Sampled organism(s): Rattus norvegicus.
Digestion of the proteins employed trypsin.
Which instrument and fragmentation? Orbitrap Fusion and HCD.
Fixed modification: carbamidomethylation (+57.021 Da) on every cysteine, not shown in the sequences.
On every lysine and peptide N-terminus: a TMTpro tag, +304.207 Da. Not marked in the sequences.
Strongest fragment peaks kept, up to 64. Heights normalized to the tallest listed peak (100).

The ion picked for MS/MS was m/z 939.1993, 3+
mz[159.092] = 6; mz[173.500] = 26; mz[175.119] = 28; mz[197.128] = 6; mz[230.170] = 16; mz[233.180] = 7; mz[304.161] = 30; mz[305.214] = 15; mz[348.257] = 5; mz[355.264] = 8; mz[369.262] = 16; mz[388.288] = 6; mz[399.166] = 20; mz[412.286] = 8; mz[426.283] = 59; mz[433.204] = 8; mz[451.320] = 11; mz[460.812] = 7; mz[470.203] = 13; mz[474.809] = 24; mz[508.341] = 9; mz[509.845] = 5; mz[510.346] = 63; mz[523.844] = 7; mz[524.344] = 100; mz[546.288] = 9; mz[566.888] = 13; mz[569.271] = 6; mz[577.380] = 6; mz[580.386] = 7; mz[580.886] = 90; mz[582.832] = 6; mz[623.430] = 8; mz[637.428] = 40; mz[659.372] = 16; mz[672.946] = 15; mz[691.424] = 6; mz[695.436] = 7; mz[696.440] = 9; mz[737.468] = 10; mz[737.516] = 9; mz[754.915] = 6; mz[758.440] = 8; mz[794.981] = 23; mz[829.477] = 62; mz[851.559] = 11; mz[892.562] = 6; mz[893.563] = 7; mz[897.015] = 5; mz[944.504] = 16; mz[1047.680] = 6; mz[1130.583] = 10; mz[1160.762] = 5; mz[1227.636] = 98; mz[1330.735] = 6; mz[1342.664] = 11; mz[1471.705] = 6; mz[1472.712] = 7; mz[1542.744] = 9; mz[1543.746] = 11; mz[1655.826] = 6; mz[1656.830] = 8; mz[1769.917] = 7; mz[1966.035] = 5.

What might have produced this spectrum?
KNPVLLAEDPWDAVLLEER
ID confidence: secure, 99%

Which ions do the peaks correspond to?
y1 at 175.12; y2 at 304.16; y3 at 433.20; y4 at 546.29; y5 at 659.37; y6 at 758.44; y7 at 829.48; y8 at 944.50; y9 at 1130.58; y10 at 1227.64; y11 at 1342.66; y12 at 1471.71; y13 at 1542.74; y14 at 1655.83; b1 at 737.52; b1²⁺ at 369.26; b2 at 851.56; b2²⁺ at 426.28; b3²⁺ at 474.81; b4 at 1047.68; b4²⁺ at 524.34; b5 at 1160.76; b5²⁺ at 580.89; b6²⁺ at 637.43; b7²⁺ at 672.95; b8²⁺ at 737.47; b9²⁺ at 794.98; int(PV) at 197.13; int(DPW) at 399.17; int(PWDA) at 470.20; int(PWDAV) at 569.27; imm W at 159.09; tag ion at 305.21; y12 iso1 at 1472.71; y13 iso1 at 1543.75; y14 iso1 at 1656.83

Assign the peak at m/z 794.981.
m/z 794.981 represents b9²⁺, namely the first 9 residues (KNPVLLAED), charge 2+.

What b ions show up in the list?
b1, b2, b3, b4, b5, b6, b7, b8 and b9.

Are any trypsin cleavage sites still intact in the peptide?
It contains 1, located after K1.

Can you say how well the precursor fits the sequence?
-0.6 ppm, based on a calculated m/z of 939.1998.